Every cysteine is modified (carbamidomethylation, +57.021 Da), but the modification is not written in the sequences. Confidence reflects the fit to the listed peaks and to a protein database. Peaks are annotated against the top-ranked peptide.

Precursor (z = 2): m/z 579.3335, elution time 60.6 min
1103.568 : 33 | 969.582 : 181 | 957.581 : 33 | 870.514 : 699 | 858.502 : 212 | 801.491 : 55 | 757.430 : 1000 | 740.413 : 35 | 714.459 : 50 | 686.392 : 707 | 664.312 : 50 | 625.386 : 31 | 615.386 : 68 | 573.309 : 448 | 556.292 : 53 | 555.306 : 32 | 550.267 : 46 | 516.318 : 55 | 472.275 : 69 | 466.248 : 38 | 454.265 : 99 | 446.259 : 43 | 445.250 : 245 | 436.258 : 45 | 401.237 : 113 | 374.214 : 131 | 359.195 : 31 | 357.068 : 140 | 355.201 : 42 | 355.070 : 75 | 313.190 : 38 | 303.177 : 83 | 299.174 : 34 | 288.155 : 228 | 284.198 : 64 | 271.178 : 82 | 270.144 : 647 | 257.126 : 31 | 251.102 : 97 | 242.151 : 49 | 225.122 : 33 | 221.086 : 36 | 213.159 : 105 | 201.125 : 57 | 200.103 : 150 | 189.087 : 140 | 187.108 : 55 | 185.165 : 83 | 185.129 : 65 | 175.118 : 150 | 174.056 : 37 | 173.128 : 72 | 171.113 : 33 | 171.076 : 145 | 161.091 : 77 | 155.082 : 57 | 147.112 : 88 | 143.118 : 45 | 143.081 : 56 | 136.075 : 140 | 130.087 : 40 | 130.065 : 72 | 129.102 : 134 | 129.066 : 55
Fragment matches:
m/z 175.118: y1 +R
m/z 303.177: y3 +GA
m/z 374.214: y4 +A
m/z 445.250: y5 +A
m/z 573.309: y6 +Q
m/z 686.392: y7 +L
m/z 757.430: y8 +A
m/z 870.514: y9 +L
m/z 969.582: y10 +V
m/z 189.087: b2 +ST
m/z 288.155: b3 +V
m/z 401.237: b4 +L
m/z 472.275: b5 +A
m/z 171.076: b2-H2O
m/z 270.144: b3-H2O
m/z 454.265: b5-H2O
m/z 161.091: a2
m/z 129.066: int(AG)
m/z 143.081: int(AA)
m/z 173.128: int(TV-CO)
m/z 185.129: int(LA)
m/z 185.165: int(VL-CO)
m/z 200.103: int(QA)
m/z 201.125: int(TV)
m/z 213.159: int(VL)
m/z 242.151: int(LQ)
m/z 284.198: int(VLA)
Top candidate: STVLALQAAGAR
Confidence in the match: 0.99
Chemical formula: C49H88N16O16
Calculated monoisotopic mass: 1156.6564 Da
Explained intensity: 73%
Cleavages seen: 9 of 11
Measured neutral mass: 1156.652 Da

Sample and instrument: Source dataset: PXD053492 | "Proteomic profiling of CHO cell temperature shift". The sample derives from Cricetulus griseus. The study asks how lowering culture temperature changes the proteome of a monoclonal antibody-producing CHO-K1 cell line. Shake-flask cultures were grown at 37 °C, and after 48 h some flasks were shifted to 31 °C while the others stayed at 37 °C. Cells were sampled for label-free LC-MS/MS proteomics. Recorded for this sample: strain: CHO-K1 (monoclonal antibody producing); material: cells; medium: SFM-II; treatment: 37 °C (no shift). Enzyme used for proteolysis: trypsin. Spectra were recorded on Orbitrap Eclipse using HCD fragmentation.